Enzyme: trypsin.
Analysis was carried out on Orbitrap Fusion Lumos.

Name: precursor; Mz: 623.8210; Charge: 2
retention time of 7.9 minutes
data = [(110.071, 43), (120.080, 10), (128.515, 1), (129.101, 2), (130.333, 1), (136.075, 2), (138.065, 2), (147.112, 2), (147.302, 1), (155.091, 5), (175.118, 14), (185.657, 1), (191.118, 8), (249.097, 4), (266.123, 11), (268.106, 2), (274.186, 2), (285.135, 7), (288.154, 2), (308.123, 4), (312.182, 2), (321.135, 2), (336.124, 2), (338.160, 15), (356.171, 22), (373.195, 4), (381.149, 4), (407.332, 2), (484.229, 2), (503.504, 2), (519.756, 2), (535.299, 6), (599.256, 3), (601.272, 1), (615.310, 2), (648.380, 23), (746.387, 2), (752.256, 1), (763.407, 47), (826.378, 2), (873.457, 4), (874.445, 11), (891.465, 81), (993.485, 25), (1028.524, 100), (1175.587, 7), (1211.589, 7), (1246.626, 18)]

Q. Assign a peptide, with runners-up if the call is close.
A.
1. AFHQDLNFVR (almost certain)

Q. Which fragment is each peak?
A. 110.071 [imm H]; 120.080 [imm F]; 175.118 [y1]; 191.118 [a2]; 266.123 [internal-HQ]; 274.186 [y2]; 285.135 [internal-FH]; 338.160 [b3-H2O]; 356.171 [b3]; 381.149 [internal-HQD]; 484.229 [b4]; 535.299 [y4]; 599.256 [b5]; 615.310 [precursor-NH3²⁺]; 648.380 [y5]; 746.387 [y6-NH3]; 763.407 [y6]; 826.378 [b7]; 873.457 [y7-H2O]; 874.445 [y7-NH3]; 891.465 [y7]; 1028.524 [y8]; 1175.587 [y9]; 1246.626 [precursor]

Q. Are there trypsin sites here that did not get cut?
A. No missed sites.

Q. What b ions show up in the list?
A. b3, b4, b5 and b7.

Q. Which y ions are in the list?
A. y1, y2, y4, y5, y6, y7, y8 and y9.